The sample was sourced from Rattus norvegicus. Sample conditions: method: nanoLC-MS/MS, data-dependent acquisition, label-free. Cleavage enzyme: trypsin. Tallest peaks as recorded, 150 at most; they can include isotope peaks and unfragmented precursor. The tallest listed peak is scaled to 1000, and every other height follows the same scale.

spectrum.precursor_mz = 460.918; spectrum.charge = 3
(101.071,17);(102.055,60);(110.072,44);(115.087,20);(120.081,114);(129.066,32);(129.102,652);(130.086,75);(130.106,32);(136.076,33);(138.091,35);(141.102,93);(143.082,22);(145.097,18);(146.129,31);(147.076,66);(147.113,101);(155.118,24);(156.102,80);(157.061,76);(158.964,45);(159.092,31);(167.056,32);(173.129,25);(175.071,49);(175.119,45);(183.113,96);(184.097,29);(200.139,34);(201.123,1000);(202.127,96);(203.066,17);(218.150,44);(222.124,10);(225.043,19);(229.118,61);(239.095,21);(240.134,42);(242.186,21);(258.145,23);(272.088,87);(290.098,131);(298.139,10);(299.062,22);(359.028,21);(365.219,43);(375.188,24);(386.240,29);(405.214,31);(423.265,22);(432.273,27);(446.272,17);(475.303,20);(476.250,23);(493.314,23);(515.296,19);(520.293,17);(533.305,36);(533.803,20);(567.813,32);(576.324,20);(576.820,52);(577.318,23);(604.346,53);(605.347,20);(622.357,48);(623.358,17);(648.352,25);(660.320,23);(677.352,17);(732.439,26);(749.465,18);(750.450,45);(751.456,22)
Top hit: DLSSDIKEKFAK (0.99)
Modified residues: none | Chemical formula: C61H101N15O21 | Intensity explained: 79% | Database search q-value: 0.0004
Identified fragments:
imm E 102.055
imm F 120.081
y1-H2O 129.102
y1-NH3 130.086
y1-H2O iso1 130.106
int(SS-CO) 147.076
y1 147.113
int(SS-H2O) 157.061
int(SS) 175.071
y3^2 183.113
y2-H2O 200.139
a2 201.123
a2 iso1 202.127
int(SD) 203.066
y2 218.150
b2 229.118
int(KE-H2O) 240.134
int(IK) 242.186
int(KE) 258.145
int(SSD-H2O) 272.088
int(SSD) 290.098
b3-H2O 298.139
y3 365.219
int(KEK) 386.240
int(EKF) 405.214
y7-H2O^2 423.265
y7^2 432.273
y4-H2O 475.303
int(EKFA) 476.250
y4 493.314
y9^2 533.305
y9^2 iso1 533.803
y10-H2O^2 567.813
y10^2 576.820
y10^2 iso1 577.318
y5-H2O 604.346
y5-H2O iso1 605.347
y5 622.357
y5 iso1 623.358
y6-H2O 732.439
y6 750.450
y6 iso1 751.456